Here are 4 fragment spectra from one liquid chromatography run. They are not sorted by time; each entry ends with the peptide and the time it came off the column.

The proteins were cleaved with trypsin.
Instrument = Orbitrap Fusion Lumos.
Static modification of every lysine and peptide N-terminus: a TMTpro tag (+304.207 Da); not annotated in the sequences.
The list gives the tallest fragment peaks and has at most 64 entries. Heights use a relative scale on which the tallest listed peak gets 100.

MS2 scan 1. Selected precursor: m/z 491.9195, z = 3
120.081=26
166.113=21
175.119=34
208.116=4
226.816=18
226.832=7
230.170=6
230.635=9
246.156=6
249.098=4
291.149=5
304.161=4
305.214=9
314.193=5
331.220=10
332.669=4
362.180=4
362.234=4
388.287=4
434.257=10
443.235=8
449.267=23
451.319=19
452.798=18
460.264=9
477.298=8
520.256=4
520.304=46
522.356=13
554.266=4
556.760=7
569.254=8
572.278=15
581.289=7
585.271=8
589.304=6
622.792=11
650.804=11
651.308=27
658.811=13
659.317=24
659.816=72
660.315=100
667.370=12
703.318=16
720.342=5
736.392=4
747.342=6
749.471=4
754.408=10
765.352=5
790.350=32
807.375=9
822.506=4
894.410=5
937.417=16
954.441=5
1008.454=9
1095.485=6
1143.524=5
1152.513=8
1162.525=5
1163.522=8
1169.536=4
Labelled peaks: 175.12: y(1) +R; 331.22: y(2) +R; 166.11: y(2)++; 460.26: y(3) +E; 230.64: y(3)++; 589.30: y(4) +E; 720.34: y(5) +M; 807.38: y(6) +S; 954.44: y(7) +F; 556.76: y(9)++ +SA; 362.23: b(1) +G; 449.27: b(2) +S; 520.30: b(3) +A; 667.37: b(4) +F; 754.41: b(5) +S; 1143.52: b(8) +MEE; 314.19: y(2)-NH3; 443.24: y(3)-NH3; 572.28: y(4)-NH3; 703.32: y(5)-NH3; 790.35: y(6)-NH3; 937.42: y(7)-NH3; 1008.45: y(8)-NH3; 1095.49: y(9)-NH3; 736.39: b(5)-H2O; 120.08: immonium F; 305.21: whole tag
Sequences that fit:
1) GSAFSMEERR, probability 99%
Retention time: 41.5 min

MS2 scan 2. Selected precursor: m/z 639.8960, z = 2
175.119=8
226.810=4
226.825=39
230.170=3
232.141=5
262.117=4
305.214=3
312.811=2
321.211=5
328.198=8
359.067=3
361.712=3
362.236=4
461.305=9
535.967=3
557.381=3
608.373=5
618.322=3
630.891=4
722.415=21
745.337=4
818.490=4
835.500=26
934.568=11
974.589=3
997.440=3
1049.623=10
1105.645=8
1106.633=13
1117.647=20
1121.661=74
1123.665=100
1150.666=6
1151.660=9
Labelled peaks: 175.12: y(1) +R; 232.14: y(2) +G; 557.38: y(5) +LVL; 818.49: y(7) +FN; 362.24: b(1) +G; 461.31: b(2) +V; 608.37: b(3) +F; 722.42: b(4) +N; 835.50: b(5) +L; 934.57: b(6) +V; 328.20: y(3)-NH3; 630.89: precursor-H2O++; 305.21: whole tag
Sequences that fit:
1) GVFNLVLGR, probability 99%
Retention time: 84.8 min

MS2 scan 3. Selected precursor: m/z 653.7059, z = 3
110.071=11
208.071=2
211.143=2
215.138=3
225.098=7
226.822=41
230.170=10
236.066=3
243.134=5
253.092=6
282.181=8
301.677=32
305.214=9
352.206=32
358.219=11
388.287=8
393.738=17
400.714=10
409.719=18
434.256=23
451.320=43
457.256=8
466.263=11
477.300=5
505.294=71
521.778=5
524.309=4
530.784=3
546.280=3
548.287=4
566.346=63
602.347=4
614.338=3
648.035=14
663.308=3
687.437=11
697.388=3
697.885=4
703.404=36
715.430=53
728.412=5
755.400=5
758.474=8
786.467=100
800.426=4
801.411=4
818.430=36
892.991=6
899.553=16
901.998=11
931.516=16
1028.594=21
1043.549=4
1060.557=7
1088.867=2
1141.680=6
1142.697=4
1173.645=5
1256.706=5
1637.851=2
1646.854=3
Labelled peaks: 451.32: y(1) +K; 566.35: y(2) +D; 703.40: y(3) +H; 352.21: y(3)++; 818.43: y(4) +D; 409.72: y(4)++; 931.52: y(5) +L; 466.26: y(5)++; 1060.56: y(6) +E; 530.78: y(6)++; 1173.65: y(7) +I; 434.26: b(1) +E; 505.29: b(2) +A; 602.35: b(3) +P; 715.43: b(4) +L; 786.47: b(5) +A; 899.55: b(6) +I; 1028.59: b(7) +E; 1141.68: b(8) +L; 1256.71: b(9) +D; 697.39: b(10)++ +H; 800.43: y(4)-H2O; 801.41: y(4)-NH3; 400.71: y(4)-H2O++; 457.26: y(5)-H2O++; 521.78: y(6)-H2O++; 477.30: a(2); 687.44: a(4); 758.47: a(5); 648.04: precursor-NH3+++; 211.14: PL internal; 215.14: IE-CO internal; 225.10: DH-CO internal; 243.13: IE internal; 253.09: DH internal; 282.18: APL internal; 524.31: PLAIE internal; 110.07: immonium H; 305.21: whole tag; 697.89: b(10)++ isotope
Sequences that fit:
1) EAPLAIELDHDK, probability 99%
Retention time: 67.0 min

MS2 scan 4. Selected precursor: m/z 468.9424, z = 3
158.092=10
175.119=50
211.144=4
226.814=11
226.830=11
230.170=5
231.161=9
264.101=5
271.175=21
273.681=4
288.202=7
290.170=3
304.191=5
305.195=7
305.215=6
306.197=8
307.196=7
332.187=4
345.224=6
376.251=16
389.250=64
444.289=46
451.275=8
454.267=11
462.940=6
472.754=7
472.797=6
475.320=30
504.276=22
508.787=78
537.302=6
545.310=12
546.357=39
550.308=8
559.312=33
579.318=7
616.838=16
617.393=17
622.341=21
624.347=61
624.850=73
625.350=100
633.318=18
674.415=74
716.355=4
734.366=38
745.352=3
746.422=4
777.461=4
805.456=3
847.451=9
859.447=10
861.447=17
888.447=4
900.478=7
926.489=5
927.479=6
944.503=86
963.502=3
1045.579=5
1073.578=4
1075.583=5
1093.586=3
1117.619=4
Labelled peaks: 175.12: y(1) +R; 288.20: y(2) +L; 389.25: y(3) +T; 504.28: y(4) +D; 633.32: y(5) +E; 734.37: y(6) +T; 847.45: y(7) +L; 944.50: y(8) +P; 472.75: y(8)++; 231.16: b(1)++ +R; 451.28: b(5)++; 508.79: b(6)++ +D; 1117.62: b(7) +T; 559.31: b(7)++; 158.09: y(1)-NH3; 271.18: y(2)-NH3; 716.36: y(6)-H2O; 926.49: y(8)-H2O; 927.48: y(8)-NH3; 550.31: b(7)-H2O++; 462.94: precursor-H2O+++; 211.14: PL internal; 305.22: whole tag
Sequences that fit:
1) RPLTEDTLR, probability 99%
Retention time: 42.4 min